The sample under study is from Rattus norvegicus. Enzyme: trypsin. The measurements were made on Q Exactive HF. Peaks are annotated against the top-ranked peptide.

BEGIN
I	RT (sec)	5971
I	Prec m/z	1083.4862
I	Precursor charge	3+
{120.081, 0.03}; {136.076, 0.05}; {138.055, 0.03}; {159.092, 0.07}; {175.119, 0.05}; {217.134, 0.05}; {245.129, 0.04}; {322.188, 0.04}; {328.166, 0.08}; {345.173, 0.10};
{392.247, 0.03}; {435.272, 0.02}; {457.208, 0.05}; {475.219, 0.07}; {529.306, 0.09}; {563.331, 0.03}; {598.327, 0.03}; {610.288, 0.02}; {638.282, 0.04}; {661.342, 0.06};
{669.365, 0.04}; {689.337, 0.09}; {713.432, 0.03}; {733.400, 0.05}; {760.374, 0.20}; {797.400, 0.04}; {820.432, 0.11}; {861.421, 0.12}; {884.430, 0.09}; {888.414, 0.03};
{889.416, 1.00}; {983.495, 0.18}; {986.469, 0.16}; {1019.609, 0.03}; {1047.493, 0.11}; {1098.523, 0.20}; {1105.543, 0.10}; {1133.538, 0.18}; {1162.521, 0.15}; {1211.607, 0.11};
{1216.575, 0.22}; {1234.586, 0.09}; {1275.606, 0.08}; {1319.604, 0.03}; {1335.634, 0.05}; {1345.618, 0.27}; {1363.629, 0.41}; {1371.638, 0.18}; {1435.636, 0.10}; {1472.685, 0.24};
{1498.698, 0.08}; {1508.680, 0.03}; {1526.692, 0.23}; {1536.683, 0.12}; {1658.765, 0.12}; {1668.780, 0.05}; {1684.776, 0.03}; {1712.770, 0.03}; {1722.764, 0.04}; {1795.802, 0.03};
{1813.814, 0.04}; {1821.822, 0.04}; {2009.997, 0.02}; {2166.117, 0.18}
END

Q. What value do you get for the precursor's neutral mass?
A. The expression (m/z − 1.00728) × 3 evaluates to 3247.437 Da.

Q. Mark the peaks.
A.
y1+: 175.119
y2+: 322.188
y3+: 435.272
y4+: 563.331
y6+: 797.400
y7+: 884.430
y8+: 1047.493
y9+: 1162.521
y10+: 1275.606
y11+: 1435.636
y12+: 1536.683
y13+: 1722.764
b1+: 392.247
b2+: 529.306
b3+: 689.337
b3++: 345.173
b4+: 760.374
b5+: 889.416
b6+: 986.469
b7+: 1133.538
b8+: 1234.586
b9+: 1363.629
b10+: 1526.692
b11+: 1712.770
b12+: 1813.814
y6-CH4SO+: 733.400
y7-CH4SO+: 820.432
y8-CH4SO+: 983.495
y9-CH4SO+: 1098.523
y10-CH4SO+: 1211.607
y11-CH4SO+: 1371.638
y12-CH4SO+: 1472.685
y13-CH4SO+: 1658.765
y14-CH4SO+: 1821.822
b8-H2O+: 1216.575
b9-H2O+: 1345.618
b10-H2O+: 1508.680
b12-H2O+: 1795.802
a3+: 661.342
a5+: 861.421
a7+: 1105.543
a9+: 1335.634
a10+: 1498.698
a11+: 1684.776
int PF-CO: 217.134
int PF: 245.129
int EPFT: 475.219
int PFTEY: 638.282
Imm-F: 120.081
Imm-Y: 136.076
Imm-W: 159.092

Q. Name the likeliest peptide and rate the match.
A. [TMTpro]-SHC[Carbamidomethyl]AEPFTEYWTC[Carbamidomethyl]LDYSSM[Oxidation]QLFR
Assignment confidence: 0.99

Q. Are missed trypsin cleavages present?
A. There are none.

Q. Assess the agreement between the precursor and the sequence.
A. Against the calculated m/z of 1083.4864, the error is -0.2 ppm.

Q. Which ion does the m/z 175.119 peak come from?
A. For m/z 175.119, the assignment is y1+: the last residue (R), charge 1+.

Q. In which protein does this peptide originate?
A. NADH dehydrogenase [ubiquinone] 1 alpha subcomplex subunit 8 (Ndufa8, F7EXQ7), residues 127 to 149.